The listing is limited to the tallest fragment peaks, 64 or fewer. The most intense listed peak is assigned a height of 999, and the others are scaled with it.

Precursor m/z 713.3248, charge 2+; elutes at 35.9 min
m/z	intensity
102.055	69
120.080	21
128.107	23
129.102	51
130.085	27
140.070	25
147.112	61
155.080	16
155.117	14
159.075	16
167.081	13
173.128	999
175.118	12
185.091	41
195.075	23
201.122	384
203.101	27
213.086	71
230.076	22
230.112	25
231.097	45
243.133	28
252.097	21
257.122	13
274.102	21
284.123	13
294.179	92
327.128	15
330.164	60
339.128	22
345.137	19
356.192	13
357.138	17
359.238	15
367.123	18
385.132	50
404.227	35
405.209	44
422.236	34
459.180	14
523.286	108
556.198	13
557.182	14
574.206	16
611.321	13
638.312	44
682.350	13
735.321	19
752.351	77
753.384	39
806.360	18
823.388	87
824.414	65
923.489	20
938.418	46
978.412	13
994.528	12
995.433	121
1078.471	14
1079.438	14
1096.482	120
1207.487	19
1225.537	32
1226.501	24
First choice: SLETGDANDTQFK - firm, 99%
PTMs: none
Formula: C59H92N16O25
Calculated monoisotopic mass: 1424.6420 Da
Error: -4.8 ppm
Share of listed intensity explained: 82%
Bonds covered: 11 of 12
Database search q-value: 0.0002
Source protein: Putative Nitrite oxidoreductase, membrane subunit (NITMOv2_3624, A0A0K2GGE5)
Position in protein: 271-283
Measured neutral mass: 1424.635 Da
Ion assignments: 147.112 (y1+), 294.179 (y2+), 422.236 (y3+), 523.286 (y4+), 638.312 (y5+), 752.351 (y6+), 823.388 (y7+), 938.418 (y8+), 995.433 (y9+), 1096.482 (y10+), 1225.537 (y11+), 201.122 (b2+), 330.164 (b3+), 129.102 (y1-H2O+), 130.085 (y1-NH3+), 404.227 (y3-H2O+), 405.209 (y3-NH3+), 735.321 (y6-NH3+), 806.360 (y7-NH3+), 978.412 (y9-NH3+), 1078.471 (y10-H2O+), 173.128 (a2+), 159.075 (int TG), 203.101 (int ET-CO), 213.086 (int ET-H2O), 230.076 (int ND), 230.112 (int TQ), 231.097 (int ET), 243.133 (int LE), 274.102 (int TGD), 327.128 (int DTQ-H2O), 345.137 (int DTQ), 459.180 (int NDTQ), 102.055 (imm(E)), 120.080 (imm(F))

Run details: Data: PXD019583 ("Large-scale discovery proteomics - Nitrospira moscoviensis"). Sample organism: Nitrospira moscoviensis. Conditions of this sample: run type: fraction series; strain: M-1; genome: NZ_CP011801.1; material: cells; medium: NOB mineral salts medium with nitrite; setting: membrane bioreactor, steady state; extract: soluble protein fraction, high pH reversed-phase fractionated; fraction: high pH fraction 2. Cleavage enzyme: trypsin. Recorded on Q Exactive.